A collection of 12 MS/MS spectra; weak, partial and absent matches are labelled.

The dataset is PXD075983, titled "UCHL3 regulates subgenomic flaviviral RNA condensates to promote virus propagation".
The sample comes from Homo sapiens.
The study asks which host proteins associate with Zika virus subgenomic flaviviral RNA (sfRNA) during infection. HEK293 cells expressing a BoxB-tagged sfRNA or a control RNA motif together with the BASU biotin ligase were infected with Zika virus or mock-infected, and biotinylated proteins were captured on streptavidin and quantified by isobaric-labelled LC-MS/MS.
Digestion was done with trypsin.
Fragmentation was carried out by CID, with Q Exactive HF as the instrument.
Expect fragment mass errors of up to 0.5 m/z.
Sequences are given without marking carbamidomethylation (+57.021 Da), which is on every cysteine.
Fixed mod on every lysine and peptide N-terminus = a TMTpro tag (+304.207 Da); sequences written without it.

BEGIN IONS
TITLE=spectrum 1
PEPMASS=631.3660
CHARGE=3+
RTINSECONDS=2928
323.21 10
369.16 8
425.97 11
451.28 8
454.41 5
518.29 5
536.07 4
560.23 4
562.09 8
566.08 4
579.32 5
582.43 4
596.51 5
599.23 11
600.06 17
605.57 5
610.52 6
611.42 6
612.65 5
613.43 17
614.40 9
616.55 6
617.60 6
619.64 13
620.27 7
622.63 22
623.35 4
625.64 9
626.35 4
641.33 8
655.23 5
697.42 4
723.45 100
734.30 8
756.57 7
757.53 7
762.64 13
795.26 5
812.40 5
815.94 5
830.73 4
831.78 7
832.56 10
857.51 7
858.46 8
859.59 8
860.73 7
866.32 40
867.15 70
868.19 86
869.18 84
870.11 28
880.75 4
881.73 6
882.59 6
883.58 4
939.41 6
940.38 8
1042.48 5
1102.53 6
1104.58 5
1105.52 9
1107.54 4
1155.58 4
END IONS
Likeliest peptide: KLGQSESQGPPR [90%]
Explained peaks: 762.64: b9(2+); 425.97: b2(2+); 832.56: b2-H2O; 625.64: prec-H2O(3+); 734.30: b8(2+); 641.33: y6; 369.16: y3; 857.51: y8; 1042.48: y10; 626.35: b6(2+); 1155.58: y11

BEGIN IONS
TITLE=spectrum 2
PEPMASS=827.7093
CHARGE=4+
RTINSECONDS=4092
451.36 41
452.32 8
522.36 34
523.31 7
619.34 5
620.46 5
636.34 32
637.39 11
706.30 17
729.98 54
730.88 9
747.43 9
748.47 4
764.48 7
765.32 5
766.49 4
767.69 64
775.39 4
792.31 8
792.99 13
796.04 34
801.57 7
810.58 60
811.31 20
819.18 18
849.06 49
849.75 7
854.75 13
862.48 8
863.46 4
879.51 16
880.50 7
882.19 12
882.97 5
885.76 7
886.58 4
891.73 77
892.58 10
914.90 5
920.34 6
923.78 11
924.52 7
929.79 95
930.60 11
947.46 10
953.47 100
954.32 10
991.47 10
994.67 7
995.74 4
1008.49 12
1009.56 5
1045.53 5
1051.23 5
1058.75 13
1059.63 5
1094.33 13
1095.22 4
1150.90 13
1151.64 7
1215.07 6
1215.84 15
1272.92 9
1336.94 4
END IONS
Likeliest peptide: KKEENSTEEQALEDQNAK [95%]
Explained peaks: 953.47: b17(3+); 929.79: b16(3+) or b8(2+); 891.73: b15(3+); 767.69: b12(3+); 810.58: b13(3+); 729.98: b11(3+); 849.06: b14(3+); 451.36: y1; 522.36: y2; 636.34: y3; 706.30: b10(3+); 879.51: y5; 1150.90: b12(2+); 1058.75: b10(2+); 1094.33: b11(2+); 1008.49: y6; 637.39: y3 iso1; 991.47: y6-NH3; 747.43: y4-NH3; 1272.92: b14(2+); 862.48: y5-NH3; 452.32: y1 iso1; 523.31: y2 iso1; 994.67: b9(2+); 880.50: y5 iso1; 764.48: y4; 619.34: y3-NH3; 1009.56: y6 iso1; 748.47: y4-NH3 iso1; 863.46: y5-NH3 iso1; 1336.94: b15(2+)

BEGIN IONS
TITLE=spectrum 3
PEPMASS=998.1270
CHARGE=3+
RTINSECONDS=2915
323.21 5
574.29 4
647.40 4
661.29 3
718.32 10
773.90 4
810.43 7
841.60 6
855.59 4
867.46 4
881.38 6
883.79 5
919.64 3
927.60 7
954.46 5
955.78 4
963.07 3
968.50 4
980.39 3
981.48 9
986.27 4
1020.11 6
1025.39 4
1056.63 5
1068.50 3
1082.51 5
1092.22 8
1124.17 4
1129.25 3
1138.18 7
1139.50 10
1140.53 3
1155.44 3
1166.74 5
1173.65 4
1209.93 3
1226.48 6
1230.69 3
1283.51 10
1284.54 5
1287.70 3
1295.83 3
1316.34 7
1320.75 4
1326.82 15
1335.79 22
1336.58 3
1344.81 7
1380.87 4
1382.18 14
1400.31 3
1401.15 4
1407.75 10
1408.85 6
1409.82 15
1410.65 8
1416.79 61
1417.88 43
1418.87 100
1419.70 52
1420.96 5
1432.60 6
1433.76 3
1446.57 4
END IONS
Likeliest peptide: not identified

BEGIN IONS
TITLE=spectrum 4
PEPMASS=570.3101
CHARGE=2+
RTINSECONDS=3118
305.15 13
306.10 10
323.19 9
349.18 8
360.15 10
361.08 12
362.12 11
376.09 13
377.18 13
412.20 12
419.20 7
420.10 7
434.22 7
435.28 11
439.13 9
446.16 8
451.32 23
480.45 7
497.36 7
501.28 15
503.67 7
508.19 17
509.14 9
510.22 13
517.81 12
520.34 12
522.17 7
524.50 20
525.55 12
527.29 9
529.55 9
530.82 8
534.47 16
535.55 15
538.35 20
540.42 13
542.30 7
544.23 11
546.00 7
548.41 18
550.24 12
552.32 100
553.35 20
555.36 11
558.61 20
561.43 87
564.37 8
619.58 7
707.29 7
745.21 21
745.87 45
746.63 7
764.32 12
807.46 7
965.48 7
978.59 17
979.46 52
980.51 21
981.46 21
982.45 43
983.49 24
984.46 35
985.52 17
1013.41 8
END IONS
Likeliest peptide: AGSWTSAR [80%]
Explained peaks: 561.43: prec-H2O(2+); 376.09: b1; 520.34: b3; 764.32: y7; 707.29: y6; 965.48: b7; 807.46: b5; 434.22: y4

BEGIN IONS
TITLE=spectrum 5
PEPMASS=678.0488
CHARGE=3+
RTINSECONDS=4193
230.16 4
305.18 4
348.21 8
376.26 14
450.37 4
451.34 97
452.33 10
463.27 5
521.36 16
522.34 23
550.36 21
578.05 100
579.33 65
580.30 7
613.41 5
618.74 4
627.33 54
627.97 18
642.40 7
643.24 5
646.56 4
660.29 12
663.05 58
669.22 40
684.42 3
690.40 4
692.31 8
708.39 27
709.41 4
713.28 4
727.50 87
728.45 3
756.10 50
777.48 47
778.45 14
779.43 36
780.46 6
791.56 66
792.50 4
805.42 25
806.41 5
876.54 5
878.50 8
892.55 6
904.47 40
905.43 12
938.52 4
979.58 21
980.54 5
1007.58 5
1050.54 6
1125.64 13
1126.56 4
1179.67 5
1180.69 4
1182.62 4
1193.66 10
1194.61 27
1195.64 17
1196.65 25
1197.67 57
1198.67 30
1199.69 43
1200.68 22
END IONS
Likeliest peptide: VHAENGELVAEGAK [95%]
Explained peaks: 578.05: b8(2+); 451.34: y1; 727.50: b11(2+); 791.56: b13(2+); 579.33: y3; 663.05: b10(2+); 627.33: b9(2+); 756.10: b12(2+); 779.43: y5; 708.39: y4; 522.34: y2; 521.36: b7(2+); 376.26: a1; 452.33: y1 iso1; 878.50: y6; 780.46: y5 iso1; 709.41: y4 iso1; 690.40: y4-H2O; 646.56: y10(2+)

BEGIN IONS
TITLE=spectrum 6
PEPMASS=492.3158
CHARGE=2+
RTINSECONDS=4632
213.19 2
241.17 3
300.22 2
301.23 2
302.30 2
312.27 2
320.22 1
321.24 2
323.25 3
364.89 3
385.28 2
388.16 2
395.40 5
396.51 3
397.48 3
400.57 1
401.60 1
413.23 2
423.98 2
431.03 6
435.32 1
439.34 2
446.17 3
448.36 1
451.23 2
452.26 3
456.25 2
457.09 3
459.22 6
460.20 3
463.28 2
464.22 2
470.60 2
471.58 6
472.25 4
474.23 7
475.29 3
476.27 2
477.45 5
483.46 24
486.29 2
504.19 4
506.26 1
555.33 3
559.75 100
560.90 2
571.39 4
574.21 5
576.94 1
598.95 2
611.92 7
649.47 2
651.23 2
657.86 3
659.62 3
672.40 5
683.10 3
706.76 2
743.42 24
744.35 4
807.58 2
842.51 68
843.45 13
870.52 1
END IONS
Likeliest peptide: not identified

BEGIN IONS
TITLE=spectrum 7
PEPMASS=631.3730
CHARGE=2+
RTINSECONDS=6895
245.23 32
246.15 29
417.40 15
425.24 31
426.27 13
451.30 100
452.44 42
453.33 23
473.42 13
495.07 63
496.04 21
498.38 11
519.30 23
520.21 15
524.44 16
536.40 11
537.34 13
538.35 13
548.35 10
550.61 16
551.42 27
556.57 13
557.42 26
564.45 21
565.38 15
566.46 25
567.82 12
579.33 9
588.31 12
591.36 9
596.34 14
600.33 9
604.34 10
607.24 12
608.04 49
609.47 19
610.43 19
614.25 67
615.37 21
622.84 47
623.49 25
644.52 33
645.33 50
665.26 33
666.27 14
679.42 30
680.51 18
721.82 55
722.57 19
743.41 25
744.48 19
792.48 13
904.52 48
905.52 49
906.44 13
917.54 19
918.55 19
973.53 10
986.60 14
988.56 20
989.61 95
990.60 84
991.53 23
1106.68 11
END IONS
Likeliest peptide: unidentified

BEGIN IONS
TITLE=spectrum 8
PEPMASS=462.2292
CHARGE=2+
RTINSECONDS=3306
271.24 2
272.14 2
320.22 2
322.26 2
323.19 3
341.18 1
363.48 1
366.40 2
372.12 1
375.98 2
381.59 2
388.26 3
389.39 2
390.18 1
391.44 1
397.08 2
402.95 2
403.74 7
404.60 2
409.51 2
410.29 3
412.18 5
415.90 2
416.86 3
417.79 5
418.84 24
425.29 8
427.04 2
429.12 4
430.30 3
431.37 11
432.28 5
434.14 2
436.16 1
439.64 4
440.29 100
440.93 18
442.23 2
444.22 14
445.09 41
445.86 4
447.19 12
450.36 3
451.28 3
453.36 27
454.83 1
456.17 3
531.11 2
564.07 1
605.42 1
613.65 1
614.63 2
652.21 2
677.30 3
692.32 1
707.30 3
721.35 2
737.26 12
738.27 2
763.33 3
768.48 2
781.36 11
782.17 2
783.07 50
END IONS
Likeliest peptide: unknown

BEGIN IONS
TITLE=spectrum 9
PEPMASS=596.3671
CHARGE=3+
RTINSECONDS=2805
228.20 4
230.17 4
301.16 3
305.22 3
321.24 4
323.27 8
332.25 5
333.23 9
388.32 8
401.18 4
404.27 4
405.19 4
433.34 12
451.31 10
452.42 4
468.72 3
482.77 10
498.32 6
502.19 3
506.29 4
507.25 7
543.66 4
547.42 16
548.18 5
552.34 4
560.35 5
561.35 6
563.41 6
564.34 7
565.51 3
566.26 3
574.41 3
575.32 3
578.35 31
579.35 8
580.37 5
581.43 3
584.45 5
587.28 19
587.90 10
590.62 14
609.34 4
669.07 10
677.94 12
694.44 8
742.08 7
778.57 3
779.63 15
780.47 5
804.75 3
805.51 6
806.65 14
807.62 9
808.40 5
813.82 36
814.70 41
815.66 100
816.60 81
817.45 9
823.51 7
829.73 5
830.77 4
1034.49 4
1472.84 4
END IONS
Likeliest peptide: QKVENEK [80%]
Explained peaks: 547.42: b4(2+); 590.62: prec-H2O(3+); 677.94: y6(2+); 669.07: b6(2+) or y6-H2O(2+); 451.31: y1; 482.77: b3(2+); 694.44: y3; 823.51: y4; 563.41: y2-NH3; 805.51: y4-H2O; 452.42: y1 iso1

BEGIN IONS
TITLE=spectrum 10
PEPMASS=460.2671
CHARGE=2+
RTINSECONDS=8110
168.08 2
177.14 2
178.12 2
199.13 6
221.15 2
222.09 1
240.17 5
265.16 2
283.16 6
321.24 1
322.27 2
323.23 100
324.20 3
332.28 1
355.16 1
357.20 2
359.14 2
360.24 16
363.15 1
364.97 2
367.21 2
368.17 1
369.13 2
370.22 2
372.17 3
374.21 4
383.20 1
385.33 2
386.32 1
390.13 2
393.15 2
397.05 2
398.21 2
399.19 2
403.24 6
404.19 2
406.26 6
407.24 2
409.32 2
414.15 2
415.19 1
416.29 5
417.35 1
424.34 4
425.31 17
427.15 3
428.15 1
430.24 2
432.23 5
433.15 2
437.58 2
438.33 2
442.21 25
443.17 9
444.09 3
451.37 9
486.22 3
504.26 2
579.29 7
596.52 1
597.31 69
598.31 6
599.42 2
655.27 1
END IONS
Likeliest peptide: no peptide assigned

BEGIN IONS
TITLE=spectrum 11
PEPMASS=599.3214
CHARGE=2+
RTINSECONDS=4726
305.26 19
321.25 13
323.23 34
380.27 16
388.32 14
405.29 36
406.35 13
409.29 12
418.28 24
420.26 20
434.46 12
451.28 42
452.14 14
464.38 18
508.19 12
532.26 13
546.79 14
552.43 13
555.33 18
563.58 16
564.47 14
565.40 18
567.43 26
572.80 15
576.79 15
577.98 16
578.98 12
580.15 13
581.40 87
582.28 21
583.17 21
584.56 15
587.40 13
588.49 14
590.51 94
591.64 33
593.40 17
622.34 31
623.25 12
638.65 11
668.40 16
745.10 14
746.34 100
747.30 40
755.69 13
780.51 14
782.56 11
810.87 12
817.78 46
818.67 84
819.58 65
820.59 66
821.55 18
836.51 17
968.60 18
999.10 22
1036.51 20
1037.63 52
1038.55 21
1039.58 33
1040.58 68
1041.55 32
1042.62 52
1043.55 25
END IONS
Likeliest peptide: no confident match

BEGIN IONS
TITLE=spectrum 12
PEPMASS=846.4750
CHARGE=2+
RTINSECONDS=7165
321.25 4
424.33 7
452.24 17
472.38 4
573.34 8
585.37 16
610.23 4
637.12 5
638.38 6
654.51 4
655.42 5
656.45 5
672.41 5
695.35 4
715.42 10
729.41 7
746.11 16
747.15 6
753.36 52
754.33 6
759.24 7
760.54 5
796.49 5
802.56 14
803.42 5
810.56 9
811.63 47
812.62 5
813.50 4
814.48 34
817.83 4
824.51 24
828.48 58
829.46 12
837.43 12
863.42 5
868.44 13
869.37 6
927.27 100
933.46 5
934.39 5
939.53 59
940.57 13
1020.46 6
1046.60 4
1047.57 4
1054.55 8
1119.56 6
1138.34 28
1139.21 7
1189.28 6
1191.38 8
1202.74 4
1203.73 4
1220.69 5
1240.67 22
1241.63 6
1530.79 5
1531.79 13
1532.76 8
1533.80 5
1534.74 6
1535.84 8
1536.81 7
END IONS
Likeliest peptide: unknown